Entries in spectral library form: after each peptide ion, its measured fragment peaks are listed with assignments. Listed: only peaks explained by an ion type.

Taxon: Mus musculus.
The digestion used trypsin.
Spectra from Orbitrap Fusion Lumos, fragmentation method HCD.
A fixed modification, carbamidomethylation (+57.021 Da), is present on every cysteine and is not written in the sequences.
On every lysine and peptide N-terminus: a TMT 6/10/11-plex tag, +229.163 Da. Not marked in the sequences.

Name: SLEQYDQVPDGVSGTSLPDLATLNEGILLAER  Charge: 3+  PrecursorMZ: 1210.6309
mz:1093.54 int:1000 <b7>; mz:1192.60 int:956 <b8>; mz:1624.89 int:753 <y15>; mz:965.48 int:570 <b6>; mz:687.39 int:310 <b4>
mz:1228.69 int:260 <y11>; mz:1014.56 int:235 <y9>; mz:1412.81 int:225 <y13>; mz:771.47 int:223 <y7>; mz:559.33 int:222 <b3>
mz:1299.73 int:222 <y12>; mz:270.11 int:198 <internal PDG>; mz:1164.61 int:196 <a8>; mz:1065.54 int:187 <a7>; mz:213.09 int:166 <internal PD>
mz:850.45 int:156 <b5>; mz:1127.64 int:133 <y10>; mz:175.12 int:120 <y1>; mz:326.17 int:109 <internal LPD>; mz:369.18 int:105 <internal VPDG>
mz:230.17 int:93 <tag ion>; mz:601.37 int:91 <y5>; mz:375.20 int:90 <y3>; mz:430.29 int:86 <b2>; mz:900.51 int:67 <y8>
mz:1607.87 int:66 <y15-NH3>
ID confidence: 0.99

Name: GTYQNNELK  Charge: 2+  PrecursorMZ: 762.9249
mz:230.17 int:1000 <tag ion>; mz:1036.49 int:665 <b7>; mz:376.28 int:663 <y1>; mz:754.41 int:427 <precursor-NH3++>; mz:489.36 int:424 <y2>
mz:907.45 int:342 <b6>; mz:679.36 int:333 <b4>; mz:846.49 int:330 <y5>; mz:388.24 int:312 <b2>; mz:551.30 int:307 <b3>
mz:793.40 int:304 <b5>; mz:1149.57 int:301 <b8>; mz:1008.49 int:279 <a7>; mz:523.31 int:259 <a3>; mz:732.45 int:239 <y4>
mz:360.24 int:215 <a2>; mz:974.55 int:196 <y6>; mz:1137.61 int:179 <y7>; mz:651.37 int:167 <a4>; mz:287.19 int:162 <b1>
mz:753.92 int:160 <precursor-H2O++>; mz:618.40 int:156 <y3>; mz:957.52 int:119 <y6-NH3>; mz:1121.58 int:117 <a8>; mz:879.45 int:112 <a6>
mz:1238.66 int:97 <y8>; mz:1019.46 int:87 <b7-NH3>
ID confidence: 0.99

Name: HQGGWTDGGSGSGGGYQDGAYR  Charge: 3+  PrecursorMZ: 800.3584
mz:466.24 int:1000 <y4>; mz:1043.45 int:862 <y10>; mz:609.33 int:689 <b4>; mz:1187.51 int:499 <y12>; mz:367.23 int:451 <b1>
mz:986.43 int:406 <y9>; mz:767.41 int:376 <a5>; mz:795.41 int:342 <b5>; mz:1130.49 int:337 <y11>; mz:581.27 int:325 <y5>
mz:1011.48 int:314 <b7>; mz:709.33 int:311 <y6>; mz:929.41 int:310 <y8>; mz:495.29 int:292 <b2>; mz:159.09 int:289 <imm(W)>
mz:1388.58 int:284 <y15>; mz:1274.54 int:225 <y13>; mz:230.17 int:214 <tag ion>; mz:136.08 int:209 <imm(Y)>; mz:552.31 int:204 <b3>
mz:872.39 int:180 <y7>; mz:506.25 int:179 <b7++>; mz:398.21 int:173 <b5++>; mz:305.17 int:172 <b4++>; mz:175.12 int:156 <y1>
mz:1125.53 int:130 <b9>; mz:448.73 int:127 <b6++>; mz:692.30 int:121 <y6-NH3>; mz:1503.61 int:118 <y16>; mz:321.16 int:117 <y2-NH3>
mz:1331.56 int:117 <y14>; mz:563.27 int:105 <b9++>; mz:534.76 int:104 <b8++>; mz:339.23 int:102 <a1>; mz:276.66 int:101 <b3++>
mz:896.46 int:97 <b6>; mz:439.73 int:96 <b6-H2O++>
ID confidence: 0.99

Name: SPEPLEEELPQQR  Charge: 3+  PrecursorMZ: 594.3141
mz:543.30 int:1000 <b3>; mz:528.29 int:655 <y4>; mz:753.43 int:258 <b5>; mz:641.37 int:201 <y5>; mz:1028.50 int:189 <y8>
mz:899.46 int:184 <y7>; mz:882.48 int:167 <b6>; mz:770.42 int:162 <y6>; mz:317.20 int:136 <b1>; mz:725.44 int:126 <a5>
mz:515.30 int:124 <a3>; mz:511.26 int:116 <y4-NH3>; mz:1011.52 int:97 <b7>; mz:1140.56 int:94 <b8>; mz:230.17 int:81 <tag ion>
mz:241.08 int:79 <internal EE-H2O>; mz:226.12 int:75 <internal PQ>; mz:259.09 int:73 <internal EE>; mz:640.35 int:72 <b4>; mz:175.12 int:70 <y1>
mz:264.65 int:63 <y4++>; mz:1010.49 int:60 <y8-H2O>; mz:431.24 int:58 <y3>; mz:340.19 int:54 <internal EPL>; mz:1141.58 int:44 <y9>
mz:303.18 int:42 <y2>; mz:286.15 int:40 <y2-NH3>; mz:881.45 int:40 <y7-H2O>; mz:854.48 int:38 <a6>; mz:231.10 int:37 <internal EE-CO>
ID confidence: 0.99